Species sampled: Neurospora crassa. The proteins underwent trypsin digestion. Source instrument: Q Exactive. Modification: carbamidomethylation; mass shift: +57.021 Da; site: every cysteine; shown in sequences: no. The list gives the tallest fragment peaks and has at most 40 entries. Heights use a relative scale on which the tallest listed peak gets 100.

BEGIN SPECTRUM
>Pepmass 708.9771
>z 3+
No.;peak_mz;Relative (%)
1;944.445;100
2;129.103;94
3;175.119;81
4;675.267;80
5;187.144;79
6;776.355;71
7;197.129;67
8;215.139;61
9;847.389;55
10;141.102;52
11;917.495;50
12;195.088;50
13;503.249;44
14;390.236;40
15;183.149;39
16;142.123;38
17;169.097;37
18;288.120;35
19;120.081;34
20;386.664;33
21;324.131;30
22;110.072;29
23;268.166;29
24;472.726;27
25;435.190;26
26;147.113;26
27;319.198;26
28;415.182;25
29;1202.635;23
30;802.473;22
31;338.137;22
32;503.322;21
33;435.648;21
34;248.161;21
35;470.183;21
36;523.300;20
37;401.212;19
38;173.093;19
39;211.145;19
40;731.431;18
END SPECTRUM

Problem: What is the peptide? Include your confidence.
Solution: GHEMHT[Phospho]PPLTPAGTDNVDR, 99%

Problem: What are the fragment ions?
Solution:
  175.119 y(1)
  776.355 y(7)
  847.389 y(8)
  944.445 y(9)
  472.726 y(9)++
  195.088 b(2)
  324.131 b(3)
  435.648 b(7)++
  675.267 b(6)-H3PO4
  338.137 b(6)-H3PO4++
  386.664 b(7)-H3PO4++
  435.190 b(8)-H3PO4++
  141.102 int(PA-CO)
  169.097 int(PA)
  183.149 int(PL-CO)
  187.144 int(LT-CO)
  197.129 int(LT-H2O)
  211.145 int(PL)
  215.139 int(LT)
  110.072 immonium H

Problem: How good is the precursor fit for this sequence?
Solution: A theoretical m/z of 708.9771 puts the error at 0.0 ppm.

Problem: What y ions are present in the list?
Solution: y1, y7, y8 and y9.

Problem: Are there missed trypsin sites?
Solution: There are none.